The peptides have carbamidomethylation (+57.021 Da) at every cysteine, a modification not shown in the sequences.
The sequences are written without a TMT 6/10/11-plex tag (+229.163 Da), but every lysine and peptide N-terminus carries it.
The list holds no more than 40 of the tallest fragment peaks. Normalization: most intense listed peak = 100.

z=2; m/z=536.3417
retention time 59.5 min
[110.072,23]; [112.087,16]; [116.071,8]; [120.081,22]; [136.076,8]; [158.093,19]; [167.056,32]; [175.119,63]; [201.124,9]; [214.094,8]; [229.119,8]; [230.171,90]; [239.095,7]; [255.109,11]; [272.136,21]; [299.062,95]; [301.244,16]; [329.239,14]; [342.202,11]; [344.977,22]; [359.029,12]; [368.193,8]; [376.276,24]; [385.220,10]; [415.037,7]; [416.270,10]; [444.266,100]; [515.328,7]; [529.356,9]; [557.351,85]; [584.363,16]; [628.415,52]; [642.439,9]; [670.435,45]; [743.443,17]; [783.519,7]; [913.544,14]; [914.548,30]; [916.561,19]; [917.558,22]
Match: VDIILNR
Confidence: 99%
Alternatives: none close
Modified residues: only the fixed ones
Chemical formula: C45[13C]4H87N12[15N]O13
Calculated monoisotopic mass: 1070.6651 Da
Error: +3.5 ppm
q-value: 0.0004
Precursor neutral mass: 1070.669 Da
Fragment assignments: imm. R-NH3 at 112.087; y1-NH3 at 158.093; y1 at 175.119; internal-DI-CO at 201.124; internal-DI at 229.119; cleaved tag at 230.171; y2-NH3 at 272.136; a1 at 301.244; b1 at 329.239; internal-DII at 342.202; y3-NH3 at 385.220; a2 at 416.270; b2 at 444.266; y4 at 515.328; a3 at 529.356; b3 at 557.351; y5 at 628.415; a4 at 642.439; b4 at 670.435; y6 at 743.443; b5 at 783.519

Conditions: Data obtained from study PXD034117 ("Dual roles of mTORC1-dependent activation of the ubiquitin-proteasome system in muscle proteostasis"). Taxonomy: Mus musculus. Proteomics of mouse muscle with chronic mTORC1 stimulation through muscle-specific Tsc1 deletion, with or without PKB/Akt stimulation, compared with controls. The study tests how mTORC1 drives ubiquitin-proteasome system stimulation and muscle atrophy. Sample details: material: skeletal muscle. Digestion: trypsin. Spectrometer: Q Exactive HF.